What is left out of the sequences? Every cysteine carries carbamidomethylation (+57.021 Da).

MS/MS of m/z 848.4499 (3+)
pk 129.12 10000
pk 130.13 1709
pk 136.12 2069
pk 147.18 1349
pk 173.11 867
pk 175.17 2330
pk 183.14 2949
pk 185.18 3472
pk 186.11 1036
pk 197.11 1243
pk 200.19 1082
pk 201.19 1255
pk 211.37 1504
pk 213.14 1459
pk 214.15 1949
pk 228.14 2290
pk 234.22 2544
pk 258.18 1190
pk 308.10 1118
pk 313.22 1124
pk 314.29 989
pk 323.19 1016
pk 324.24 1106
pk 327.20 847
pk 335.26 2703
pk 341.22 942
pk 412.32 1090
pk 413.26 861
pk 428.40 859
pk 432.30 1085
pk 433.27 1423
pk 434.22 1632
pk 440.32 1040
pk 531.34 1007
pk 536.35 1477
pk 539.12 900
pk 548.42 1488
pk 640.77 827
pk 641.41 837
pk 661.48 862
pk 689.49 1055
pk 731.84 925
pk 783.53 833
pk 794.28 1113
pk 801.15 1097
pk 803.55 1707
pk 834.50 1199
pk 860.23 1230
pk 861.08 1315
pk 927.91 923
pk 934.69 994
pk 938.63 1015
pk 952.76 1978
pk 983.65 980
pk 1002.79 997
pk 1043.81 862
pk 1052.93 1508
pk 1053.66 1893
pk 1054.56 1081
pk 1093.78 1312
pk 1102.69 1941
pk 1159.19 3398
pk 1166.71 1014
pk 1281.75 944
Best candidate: KVIVTVGELHGEDIDNYLNVTSK (prob. 0.99)
Formula: C112H183N29O38
Precursor error: -0.0 ppm
Share of listed intensity explained: 44%
Bonds covered: 15 of 22
Taxon: Mycolicibacterium smegmatis
Neutral mass: 2542.328 Da
Fragment ions:
129.12	y1-H2O
136.12	immonium Y
147.18	y1
200.19	a2
228.14	b2
234.22	y2
324.24	b3-NH3
335.26	y3
341.22	b3
434.22	y4
440.32	b4
531.34	y5-NH3
539.12	b10++
548.42	y5
641.41	y11++
661.48	y6
689.49	b13++
938.63	y8
952.76	y17++
1052.93	y19++
1053.66	y9
1054.56	y9 M+1
1166.71	y10
1281.75	y11

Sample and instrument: Origin (species): Mycolicibacterium smegmatis. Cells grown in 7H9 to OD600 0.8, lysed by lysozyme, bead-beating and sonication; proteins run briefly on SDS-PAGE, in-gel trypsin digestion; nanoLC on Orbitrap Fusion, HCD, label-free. The sample: material: whole cells; medium: Middlebrook 7H9; time: mid-exponential phase (OD600 0.8); genotype: wild type. Digestion enzyme: trypsin. Acquisition was done on Orbitrap Fusion. Fragment tolerance: 0.5 m/z.